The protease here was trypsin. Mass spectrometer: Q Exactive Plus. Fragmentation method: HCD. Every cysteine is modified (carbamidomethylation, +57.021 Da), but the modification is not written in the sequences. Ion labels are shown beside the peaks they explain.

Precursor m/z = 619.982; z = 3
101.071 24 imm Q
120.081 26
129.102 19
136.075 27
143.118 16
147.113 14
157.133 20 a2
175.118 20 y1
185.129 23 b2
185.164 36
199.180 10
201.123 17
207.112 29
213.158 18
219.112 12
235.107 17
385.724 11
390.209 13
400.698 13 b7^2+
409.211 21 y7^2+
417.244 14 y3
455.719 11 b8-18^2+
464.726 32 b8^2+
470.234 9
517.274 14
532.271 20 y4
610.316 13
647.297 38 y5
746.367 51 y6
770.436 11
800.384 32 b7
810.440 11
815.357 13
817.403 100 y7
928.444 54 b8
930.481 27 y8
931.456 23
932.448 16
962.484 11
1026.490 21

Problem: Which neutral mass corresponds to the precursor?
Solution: Applying (m/z − 1.00728) × 3 yields 1856.924 Da.

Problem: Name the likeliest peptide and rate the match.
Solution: LADRDTQQIAVDDLER, probability 0.99

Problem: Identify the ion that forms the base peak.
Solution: At m/z 817.403: y7, corresponding to the last 7 residues (AVDDLER), charge 1+.